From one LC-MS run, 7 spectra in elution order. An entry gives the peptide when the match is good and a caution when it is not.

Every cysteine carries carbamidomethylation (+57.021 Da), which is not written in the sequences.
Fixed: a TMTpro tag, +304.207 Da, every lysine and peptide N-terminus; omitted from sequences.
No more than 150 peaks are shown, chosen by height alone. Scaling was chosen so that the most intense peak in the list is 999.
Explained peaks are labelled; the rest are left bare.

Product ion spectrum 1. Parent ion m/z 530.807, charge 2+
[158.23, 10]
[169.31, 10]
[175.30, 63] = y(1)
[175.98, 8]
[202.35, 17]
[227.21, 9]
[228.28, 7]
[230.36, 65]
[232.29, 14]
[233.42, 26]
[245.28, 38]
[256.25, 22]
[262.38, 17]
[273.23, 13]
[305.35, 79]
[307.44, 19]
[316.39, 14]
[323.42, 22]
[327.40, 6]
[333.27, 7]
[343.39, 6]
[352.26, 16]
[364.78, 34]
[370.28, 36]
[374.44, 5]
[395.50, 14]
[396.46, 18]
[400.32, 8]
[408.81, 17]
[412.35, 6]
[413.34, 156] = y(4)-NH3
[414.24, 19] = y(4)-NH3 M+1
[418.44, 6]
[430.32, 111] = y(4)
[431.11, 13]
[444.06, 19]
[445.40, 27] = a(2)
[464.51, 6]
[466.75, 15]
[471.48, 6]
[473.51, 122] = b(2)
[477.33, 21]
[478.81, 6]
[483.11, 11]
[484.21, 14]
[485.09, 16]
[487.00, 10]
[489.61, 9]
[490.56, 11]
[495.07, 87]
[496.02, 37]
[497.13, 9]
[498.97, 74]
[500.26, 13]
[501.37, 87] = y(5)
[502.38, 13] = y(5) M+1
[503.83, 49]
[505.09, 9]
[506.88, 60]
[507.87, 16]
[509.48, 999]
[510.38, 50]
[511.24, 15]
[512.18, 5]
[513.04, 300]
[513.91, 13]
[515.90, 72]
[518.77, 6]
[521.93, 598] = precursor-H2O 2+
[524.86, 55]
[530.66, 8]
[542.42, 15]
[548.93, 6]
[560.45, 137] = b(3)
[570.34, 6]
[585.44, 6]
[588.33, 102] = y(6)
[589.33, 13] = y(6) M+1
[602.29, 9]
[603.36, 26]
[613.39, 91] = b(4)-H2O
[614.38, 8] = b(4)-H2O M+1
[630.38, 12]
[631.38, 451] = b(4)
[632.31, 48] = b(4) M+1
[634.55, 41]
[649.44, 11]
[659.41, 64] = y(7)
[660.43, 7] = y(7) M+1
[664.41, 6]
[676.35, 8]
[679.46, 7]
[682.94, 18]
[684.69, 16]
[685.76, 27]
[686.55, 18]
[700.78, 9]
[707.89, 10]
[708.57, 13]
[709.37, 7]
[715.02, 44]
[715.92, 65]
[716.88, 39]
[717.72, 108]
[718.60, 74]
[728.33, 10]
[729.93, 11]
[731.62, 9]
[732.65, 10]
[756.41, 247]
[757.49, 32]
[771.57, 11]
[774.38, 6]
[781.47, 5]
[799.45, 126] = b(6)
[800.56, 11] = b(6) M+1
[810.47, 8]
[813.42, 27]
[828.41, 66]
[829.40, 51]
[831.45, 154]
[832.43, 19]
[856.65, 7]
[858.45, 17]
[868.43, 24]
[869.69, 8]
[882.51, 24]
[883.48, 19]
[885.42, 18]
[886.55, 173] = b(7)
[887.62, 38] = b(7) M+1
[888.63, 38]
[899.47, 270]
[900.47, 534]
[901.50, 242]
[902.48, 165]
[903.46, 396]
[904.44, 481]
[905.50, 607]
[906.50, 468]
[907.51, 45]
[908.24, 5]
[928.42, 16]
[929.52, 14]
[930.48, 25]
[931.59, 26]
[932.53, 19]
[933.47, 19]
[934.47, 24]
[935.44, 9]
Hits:
#1 PASAPASR, 99%
Backbone bonds with an ion: 6 of 7
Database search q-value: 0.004
Observed mass: 1059.599 Da
Order taken from the database: P5-A6

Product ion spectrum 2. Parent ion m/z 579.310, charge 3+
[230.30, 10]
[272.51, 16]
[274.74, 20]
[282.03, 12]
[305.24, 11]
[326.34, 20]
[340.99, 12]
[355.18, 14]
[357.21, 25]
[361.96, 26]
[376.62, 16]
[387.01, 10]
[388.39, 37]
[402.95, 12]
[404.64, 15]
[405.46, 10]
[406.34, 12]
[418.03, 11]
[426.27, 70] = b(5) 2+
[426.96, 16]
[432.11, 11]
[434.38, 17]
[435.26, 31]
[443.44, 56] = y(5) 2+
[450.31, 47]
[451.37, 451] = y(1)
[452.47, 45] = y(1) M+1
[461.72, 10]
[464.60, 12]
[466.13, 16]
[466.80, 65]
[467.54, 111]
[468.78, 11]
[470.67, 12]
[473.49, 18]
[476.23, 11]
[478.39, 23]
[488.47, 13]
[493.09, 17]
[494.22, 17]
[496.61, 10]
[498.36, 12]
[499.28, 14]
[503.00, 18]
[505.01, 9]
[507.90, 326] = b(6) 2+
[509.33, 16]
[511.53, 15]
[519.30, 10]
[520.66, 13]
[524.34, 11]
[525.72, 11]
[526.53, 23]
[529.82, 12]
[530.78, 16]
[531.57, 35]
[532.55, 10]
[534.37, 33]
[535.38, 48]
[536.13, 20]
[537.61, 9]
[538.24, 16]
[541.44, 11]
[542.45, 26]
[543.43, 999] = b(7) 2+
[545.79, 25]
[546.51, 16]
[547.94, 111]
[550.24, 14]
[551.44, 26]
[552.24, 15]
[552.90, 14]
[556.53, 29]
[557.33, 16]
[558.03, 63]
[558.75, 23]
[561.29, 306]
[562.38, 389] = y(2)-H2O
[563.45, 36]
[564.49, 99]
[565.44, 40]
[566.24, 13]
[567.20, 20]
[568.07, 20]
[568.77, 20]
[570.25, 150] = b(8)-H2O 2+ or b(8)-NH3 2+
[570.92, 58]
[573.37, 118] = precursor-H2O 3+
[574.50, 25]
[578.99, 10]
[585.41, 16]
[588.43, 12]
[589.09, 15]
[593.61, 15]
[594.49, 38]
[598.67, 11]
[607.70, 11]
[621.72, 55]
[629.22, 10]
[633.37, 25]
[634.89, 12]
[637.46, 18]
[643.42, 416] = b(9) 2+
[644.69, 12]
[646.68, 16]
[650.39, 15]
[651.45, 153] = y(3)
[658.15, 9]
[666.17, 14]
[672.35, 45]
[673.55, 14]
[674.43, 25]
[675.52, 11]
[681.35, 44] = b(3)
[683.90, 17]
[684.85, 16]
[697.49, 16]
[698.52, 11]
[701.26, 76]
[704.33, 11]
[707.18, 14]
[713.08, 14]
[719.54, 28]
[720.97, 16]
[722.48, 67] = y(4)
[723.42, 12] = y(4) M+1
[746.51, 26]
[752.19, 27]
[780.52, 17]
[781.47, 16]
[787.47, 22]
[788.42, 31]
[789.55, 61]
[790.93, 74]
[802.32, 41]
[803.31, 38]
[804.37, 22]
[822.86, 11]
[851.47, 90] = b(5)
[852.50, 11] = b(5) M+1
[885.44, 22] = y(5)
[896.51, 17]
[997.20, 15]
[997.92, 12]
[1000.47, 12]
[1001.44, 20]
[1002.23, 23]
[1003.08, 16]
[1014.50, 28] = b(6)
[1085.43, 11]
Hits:
#1 CSQ[Deamidated]AVYAAEK, 98%
Backbone bonds with an ion: 5 of 9
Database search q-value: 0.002
Observed mass: 1734.908 Da
Order taken from the database: C1-Q3, A4-V5, A8-E9

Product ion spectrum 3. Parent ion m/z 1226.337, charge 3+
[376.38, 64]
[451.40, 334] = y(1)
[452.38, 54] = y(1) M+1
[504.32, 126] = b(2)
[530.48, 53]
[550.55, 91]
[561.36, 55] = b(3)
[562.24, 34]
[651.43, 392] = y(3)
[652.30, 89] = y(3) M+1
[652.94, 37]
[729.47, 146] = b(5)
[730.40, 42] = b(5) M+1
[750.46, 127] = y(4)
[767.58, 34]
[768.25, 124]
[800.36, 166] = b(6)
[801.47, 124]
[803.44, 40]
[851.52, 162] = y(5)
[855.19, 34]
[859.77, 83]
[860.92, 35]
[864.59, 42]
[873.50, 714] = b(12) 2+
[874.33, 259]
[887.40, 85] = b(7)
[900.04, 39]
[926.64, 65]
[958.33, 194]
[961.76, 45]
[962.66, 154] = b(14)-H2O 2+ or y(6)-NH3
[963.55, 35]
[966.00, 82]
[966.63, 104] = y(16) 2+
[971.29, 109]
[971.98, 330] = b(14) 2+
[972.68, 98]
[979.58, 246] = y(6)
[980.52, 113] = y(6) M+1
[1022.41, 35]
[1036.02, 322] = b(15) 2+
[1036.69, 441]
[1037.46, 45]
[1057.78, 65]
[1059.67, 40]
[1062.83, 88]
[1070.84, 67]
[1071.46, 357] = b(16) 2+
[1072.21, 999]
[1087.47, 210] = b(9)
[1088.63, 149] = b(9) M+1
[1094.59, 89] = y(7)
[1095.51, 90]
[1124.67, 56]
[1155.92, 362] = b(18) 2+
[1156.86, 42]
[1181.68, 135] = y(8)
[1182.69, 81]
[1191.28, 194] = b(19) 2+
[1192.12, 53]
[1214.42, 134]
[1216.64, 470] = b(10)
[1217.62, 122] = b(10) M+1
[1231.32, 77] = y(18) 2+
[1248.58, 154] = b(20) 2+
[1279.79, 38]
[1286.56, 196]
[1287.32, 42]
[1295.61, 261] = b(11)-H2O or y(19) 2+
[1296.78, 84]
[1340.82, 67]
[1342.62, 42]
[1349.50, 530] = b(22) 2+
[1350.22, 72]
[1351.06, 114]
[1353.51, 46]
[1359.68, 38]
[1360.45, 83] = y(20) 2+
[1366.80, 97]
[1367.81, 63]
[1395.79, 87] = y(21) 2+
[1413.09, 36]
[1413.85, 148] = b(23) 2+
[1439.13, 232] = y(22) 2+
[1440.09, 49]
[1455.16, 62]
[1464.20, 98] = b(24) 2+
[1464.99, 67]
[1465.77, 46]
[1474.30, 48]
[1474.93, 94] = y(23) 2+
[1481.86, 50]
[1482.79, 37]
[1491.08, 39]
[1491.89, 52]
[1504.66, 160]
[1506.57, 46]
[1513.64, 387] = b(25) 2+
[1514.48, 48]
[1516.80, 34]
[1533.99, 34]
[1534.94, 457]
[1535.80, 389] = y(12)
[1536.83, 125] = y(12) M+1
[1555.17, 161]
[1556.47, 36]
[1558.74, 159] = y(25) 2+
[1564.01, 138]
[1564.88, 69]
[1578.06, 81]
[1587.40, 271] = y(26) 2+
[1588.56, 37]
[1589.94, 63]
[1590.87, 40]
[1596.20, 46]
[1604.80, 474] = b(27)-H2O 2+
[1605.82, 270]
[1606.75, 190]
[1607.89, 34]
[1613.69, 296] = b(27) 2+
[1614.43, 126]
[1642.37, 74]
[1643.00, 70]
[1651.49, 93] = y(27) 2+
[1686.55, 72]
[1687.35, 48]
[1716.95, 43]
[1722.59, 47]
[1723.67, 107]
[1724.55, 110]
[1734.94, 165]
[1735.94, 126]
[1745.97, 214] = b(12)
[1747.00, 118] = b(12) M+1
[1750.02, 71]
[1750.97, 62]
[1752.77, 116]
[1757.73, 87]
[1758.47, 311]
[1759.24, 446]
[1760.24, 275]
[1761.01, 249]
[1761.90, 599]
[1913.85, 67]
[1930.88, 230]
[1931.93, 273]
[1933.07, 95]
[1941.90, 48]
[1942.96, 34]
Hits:
#1 AQGPAASAEEPKPVEAPAAN[Deamidated]SDQTVTVK, 95%
Backbone bonds with an ion: 22 of 27
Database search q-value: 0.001
Observed mass: 3675.989 Da
Order taken from the database: P4-A5, P11-K12, P13-V14, P17-A18, T26-V27

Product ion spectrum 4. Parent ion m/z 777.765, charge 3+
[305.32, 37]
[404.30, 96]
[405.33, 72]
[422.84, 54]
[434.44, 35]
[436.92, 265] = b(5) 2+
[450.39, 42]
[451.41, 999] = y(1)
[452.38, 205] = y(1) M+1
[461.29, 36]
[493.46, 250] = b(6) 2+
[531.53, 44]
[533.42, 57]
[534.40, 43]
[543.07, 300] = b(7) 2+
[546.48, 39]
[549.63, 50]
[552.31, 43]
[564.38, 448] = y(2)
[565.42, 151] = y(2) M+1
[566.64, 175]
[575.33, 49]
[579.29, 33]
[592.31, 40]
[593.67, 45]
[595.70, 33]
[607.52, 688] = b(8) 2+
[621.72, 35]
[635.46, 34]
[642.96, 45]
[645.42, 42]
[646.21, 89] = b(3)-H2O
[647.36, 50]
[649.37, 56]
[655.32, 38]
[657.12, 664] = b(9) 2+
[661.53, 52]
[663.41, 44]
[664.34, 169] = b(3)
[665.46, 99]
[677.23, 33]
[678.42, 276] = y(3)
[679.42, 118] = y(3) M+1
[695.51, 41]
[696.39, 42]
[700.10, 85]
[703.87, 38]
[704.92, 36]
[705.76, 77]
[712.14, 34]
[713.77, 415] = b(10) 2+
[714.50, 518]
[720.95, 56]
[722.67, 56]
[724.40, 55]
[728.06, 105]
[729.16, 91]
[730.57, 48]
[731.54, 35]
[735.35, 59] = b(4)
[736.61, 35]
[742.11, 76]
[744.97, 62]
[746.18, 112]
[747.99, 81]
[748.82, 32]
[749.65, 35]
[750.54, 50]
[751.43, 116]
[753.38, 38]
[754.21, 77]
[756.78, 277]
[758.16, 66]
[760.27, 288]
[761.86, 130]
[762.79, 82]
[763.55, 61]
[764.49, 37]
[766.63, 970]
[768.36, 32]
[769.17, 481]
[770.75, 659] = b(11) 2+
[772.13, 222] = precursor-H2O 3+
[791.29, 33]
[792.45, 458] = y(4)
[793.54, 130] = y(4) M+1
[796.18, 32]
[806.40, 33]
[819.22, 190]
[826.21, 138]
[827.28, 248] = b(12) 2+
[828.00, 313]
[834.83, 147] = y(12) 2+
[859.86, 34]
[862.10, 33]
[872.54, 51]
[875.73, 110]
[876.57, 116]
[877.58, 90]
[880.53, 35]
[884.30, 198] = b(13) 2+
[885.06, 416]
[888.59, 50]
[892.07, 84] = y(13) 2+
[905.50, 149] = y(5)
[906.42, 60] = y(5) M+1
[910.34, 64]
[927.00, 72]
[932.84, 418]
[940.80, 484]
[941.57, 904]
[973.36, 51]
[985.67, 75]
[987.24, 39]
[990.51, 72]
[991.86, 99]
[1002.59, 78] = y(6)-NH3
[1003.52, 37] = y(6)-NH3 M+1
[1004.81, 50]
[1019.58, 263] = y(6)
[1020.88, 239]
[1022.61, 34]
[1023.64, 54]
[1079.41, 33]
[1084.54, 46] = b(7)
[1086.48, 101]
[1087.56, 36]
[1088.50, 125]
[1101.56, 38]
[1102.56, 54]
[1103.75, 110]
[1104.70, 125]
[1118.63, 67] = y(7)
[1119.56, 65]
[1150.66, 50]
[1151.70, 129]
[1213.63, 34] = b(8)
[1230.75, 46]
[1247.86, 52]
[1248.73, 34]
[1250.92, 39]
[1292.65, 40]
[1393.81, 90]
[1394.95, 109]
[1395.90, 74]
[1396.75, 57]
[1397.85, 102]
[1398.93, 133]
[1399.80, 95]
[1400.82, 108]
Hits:
#1 EN[Deamidated]DAHLVEVNLNNIK, 95%
Backbone bonds with an ion: 13 of 14
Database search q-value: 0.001
Observed mass: 2330.273 Da
Order taken from the database: E1-N2

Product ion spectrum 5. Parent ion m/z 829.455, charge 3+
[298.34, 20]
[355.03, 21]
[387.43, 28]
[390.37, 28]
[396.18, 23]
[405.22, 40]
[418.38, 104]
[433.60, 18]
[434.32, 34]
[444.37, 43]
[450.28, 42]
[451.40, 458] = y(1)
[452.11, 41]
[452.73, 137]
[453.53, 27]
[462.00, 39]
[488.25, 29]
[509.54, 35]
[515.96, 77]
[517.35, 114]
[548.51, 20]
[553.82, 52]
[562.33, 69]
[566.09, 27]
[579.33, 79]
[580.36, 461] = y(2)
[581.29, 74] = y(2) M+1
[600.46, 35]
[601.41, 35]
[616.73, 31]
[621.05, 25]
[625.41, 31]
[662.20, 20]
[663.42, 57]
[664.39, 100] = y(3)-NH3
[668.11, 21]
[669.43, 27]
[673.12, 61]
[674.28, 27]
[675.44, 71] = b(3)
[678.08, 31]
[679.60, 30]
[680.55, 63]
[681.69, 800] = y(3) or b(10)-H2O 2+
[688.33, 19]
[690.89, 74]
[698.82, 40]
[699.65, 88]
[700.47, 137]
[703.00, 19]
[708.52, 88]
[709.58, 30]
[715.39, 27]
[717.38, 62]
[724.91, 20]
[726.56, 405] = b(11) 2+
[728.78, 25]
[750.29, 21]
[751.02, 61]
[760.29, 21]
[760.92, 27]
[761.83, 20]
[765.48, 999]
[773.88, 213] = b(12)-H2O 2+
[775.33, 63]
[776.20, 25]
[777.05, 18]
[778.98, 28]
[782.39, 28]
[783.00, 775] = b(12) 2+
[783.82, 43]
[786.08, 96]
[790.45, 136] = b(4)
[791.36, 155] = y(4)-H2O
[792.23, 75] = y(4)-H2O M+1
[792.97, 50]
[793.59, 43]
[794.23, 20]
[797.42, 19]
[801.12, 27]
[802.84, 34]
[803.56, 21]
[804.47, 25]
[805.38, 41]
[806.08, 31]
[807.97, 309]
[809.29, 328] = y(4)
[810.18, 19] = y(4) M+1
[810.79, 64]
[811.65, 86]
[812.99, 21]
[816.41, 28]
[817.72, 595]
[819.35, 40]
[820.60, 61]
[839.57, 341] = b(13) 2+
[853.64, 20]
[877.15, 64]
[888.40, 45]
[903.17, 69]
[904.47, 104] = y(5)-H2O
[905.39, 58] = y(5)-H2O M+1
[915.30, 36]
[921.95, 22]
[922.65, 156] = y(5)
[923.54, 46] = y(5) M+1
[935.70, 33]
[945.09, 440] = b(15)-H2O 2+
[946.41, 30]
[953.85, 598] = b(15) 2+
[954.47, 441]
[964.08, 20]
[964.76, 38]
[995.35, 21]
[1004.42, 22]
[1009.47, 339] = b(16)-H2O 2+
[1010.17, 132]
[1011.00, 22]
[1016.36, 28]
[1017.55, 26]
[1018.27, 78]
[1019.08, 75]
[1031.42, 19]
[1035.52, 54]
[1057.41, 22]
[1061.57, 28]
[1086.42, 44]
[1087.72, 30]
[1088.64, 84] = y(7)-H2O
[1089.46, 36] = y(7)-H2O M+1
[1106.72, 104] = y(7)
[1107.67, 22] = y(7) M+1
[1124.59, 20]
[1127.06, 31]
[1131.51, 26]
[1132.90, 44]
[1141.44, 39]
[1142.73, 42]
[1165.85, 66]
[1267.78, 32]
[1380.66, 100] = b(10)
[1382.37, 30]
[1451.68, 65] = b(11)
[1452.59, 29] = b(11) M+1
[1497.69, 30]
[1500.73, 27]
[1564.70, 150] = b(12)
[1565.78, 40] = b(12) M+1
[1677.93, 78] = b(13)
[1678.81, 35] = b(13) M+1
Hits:
#1 EQLDSSN[Deamidated]STIAILQTEK, 95%
Backbone bonds with an ion: 8 of 16
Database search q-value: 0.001
Observed mass: 2485.343 Da
Order taken from the database: E1-L3, S5-I10, Q14-T15

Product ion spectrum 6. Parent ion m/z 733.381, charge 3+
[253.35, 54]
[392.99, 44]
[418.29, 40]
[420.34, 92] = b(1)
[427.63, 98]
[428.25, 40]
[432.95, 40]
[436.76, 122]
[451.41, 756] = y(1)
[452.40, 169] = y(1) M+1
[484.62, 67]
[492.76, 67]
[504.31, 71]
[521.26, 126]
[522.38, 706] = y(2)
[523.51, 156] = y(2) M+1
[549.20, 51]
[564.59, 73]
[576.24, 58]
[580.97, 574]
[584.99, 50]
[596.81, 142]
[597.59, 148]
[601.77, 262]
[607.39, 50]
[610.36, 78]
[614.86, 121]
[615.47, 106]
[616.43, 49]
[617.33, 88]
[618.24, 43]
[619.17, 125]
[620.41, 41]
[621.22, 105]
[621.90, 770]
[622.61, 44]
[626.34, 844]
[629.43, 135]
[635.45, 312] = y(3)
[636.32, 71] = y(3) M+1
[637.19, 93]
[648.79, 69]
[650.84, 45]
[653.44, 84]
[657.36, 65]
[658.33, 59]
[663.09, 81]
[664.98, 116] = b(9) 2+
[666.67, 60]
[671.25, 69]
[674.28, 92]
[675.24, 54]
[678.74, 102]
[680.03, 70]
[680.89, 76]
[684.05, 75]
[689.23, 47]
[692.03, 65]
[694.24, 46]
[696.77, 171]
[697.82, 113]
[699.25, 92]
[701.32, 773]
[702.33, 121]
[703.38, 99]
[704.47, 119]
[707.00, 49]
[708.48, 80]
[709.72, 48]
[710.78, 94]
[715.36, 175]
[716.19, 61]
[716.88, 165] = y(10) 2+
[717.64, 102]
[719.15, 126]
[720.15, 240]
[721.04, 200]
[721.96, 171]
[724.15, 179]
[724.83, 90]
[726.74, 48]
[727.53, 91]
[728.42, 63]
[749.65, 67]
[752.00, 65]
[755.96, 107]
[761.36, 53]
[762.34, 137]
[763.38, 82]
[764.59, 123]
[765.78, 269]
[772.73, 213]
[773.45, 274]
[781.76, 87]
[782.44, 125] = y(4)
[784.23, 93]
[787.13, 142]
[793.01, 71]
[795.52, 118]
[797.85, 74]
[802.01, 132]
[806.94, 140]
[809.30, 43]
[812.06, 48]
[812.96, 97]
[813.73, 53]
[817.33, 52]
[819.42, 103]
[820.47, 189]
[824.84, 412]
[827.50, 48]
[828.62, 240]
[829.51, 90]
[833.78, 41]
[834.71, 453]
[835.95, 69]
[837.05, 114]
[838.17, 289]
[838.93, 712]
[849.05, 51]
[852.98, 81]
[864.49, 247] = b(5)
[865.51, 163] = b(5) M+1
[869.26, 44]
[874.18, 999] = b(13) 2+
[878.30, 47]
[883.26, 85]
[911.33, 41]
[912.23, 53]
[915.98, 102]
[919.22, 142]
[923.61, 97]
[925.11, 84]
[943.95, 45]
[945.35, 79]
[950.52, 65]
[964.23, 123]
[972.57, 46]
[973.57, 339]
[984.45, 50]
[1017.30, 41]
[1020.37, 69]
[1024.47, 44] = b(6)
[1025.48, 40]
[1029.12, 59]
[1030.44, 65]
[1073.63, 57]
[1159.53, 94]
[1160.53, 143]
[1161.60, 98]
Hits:
#1 DPTFVCSGCSFLAK as its M+1 isotope, 90%
Backbone bonds with an ion: 9 of 13
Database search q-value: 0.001
Observed mass: 2197.121 Da (M+1 peak)
Order taken from the database: P2-F4, S7-C9

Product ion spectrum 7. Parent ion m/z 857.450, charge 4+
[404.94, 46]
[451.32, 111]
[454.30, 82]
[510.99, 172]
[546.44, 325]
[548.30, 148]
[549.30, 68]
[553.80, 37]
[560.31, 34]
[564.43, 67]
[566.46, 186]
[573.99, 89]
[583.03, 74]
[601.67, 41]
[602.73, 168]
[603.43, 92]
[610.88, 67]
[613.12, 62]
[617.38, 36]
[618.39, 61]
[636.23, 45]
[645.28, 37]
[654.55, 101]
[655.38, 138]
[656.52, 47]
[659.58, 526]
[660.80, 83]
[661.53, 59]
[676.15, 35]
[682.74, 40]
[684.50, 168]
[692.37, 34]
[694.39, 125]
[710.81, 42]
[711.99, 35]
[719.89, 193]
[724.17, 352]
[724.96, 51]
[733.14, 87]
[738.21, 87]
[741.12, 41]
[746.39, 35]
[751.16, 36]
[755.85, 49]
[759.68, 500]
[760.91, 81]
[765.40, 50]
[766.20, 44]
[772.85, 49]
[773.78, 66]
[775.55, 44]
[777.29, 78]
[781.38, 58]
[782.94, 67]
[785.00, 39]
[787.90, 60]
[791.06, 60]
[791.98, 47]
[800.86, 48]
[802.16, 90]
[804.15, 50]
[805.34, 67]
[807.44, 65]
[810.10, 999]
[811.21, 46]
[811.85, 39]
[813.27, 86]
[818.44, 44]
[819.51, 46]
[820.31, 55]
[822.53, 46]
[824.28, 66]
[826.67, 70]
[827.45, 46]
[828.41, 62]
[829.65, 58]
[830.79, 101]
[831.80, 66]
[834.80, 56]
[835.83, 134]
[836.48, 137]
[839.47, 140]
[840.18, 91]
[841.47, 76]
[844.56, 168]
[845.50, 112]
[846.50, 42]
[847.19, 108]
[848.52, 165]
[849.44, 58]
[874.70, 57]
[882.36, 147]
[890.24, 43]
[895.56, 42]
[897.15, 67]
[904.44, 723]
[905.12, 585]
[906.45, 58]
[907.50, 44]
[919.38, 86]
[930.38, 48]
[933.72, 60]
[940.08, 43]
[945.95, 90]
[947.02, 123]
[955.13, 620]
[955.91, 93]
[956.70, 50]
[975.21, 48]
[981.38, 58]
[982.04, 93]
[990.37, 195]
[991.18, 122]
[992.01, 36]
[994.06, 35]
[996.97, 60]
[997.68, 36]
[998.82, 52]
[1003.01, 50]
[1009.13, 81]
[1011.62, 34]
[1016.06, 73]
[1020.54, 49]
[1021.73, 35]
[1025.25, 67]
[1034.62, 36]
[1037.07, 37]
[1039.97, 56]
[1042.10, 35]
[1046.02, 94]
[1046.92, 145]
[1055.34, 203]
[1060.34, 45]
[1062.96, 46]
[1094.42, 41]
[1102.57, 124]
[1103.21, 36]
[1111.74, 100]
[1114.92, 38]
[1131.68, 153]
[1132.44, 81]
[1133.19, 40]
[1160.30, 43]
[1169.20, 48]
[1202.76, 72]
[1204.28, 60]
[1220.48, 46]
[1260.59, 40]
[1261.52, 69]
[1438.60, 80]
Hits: unknown
Observed mass: 3425.771 Da

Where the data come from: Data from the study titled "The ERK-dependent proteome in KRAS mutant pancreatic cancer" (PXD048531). The sample analysed here came from Homo sapiens. The study maps ERK-dependent protein and phosphosite changes in KRAS mutant pancreatic cancer cell lines treated with the selective ERK1/2 inhibitor SCH772984 or DMSO for 1 and 24 h. Each cell line forms one TMTpro 16-plex set (quadruplicates per condition and time), fractionated by high-pH reversed phase and analysed for global proteome and Fe-NTA/TiO2-enriched phosphoproteome. Urea lysis, reduction/alkylation, LysC/trypsin digestion, TMTpro 16-plex labelling, high-pH RP fractionation (24 proteome fractions; Fe-NTA then TiO2 phosphoenrichment), nanoLC C18 120 min on Orbitrap Fusion Lumos, SPS-MS3 for proteome, HCD MS2 for phosphoproteome. The sample: material: cultured cells; health: pancreatic ductal adenocarcinoma (KRAS mutant); extract: total peptides (global proteome); multiplexed conditions: SCH772984 1 uM vs vehicle (DMSO), 1 h and 24 h; fraction: 15. The peptides result from digestion with trypsin. Fragmentation: CID; instrument: Orbitrap Fusion Lumos. Fragments were measured at unit resolution, so match them within 0.5 m/z.